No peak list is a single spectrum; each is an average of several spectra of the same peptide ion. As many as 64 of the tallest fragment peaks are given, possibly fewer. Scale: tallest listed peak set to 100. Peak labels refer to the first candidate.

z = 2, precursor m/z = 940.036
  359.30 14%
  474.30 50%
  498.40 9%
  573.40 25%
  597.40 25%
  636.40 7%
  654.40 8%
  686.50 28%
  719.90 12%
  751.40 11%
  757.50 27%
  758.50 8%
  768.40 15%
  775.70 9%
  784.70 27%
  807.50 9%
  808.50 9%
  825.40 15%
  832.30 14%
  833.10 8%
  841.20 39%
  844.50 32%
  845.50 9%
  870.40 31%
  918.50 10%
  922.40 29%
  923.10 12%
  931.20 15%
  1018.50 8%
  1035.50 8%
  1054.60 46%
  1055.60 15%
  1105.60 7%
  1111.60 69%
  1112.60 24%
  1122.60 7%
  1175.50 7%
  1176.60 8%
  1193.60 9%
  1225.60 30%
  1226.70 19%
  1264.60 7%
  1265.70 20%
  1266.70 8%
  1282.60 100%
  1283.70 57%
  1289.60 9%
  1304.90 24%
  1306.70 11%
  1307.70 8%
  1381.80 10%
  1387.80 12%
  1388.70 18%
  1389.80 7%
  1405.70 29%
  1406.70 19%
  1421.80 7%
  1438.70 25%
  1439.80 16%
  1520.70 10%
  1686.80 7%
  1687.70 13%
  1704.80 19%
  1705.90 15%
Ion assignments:
- 1282.60: y13
- 1111.60: y11
- 1283.70: y13 isotope
- 474.30: y4
- 1054.60: y10
- 841.20: y17²⁺
- 844.50: y8
- 1225.60: y12
- 922.40: b10
- 1405.70: b15
- 686.50: y6
- 757.50: y7
- 784.70: y16²⁺
- 597.40: b6
- 1438.70: y15
- 573.40: y5
- 1112.60: y11 isotope
- 1265.70: y13-NH3
- 1226.70: y12 isotope
- 1704.80: b18
- 1406.70: b15 isotope
- 1388.70: b15-NH3
- 1439.80: y15 isotope
- 931.20: parent-H2O²⁺
- 1055.60: y10 isotope
- 1705.90: b18 isotope
- 768.40: b8
- 825.40: b9
- 359.30: y3
- 719.90: y15²⁺
- 1387.80: b15-H2O
- 1306.70: b14
- 751.40: b8-NH3
- 1520.70: b16
- 1381.80: y14
- 807.50: b9-H2O
- 1289.60: b14-NH3
- 845.50: y8 isotope
- 498.40: b5
- 1193.60: b13
- 1266.70: y13-NH3 isotope
- 1035.50: b11
- 1176.60: b13-NH3
- 654.40: b7
- 758.50: y7 isotope
- 1018.50: b11-NH3
- 1307.70: b14 isotope
- 1122.60: b12
- 1105.60: b12-NH3
- 1175.50: b13-H2O
- 1686.80: b18-H2O
- 1264.60: y13-H2O
- 636.40: b7-H2O
- 1421.80: y15-NH3
- 1389.80: b15-NH3 isotope
Best hit: VVIEGVGNGPLSALVDALR 99%
Intensity explained: 89%
Backbone bonds with an ion: 16 of 18
Species: Schizosaccharomyces pombe
Residues the ladder does not order: A17-L18

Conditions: This sample is of Schizosaccharomyces pombe origin. The spectra were recorded with CID fragmentation. Fragment masses are of low resolution, good to about 0.5 m/z.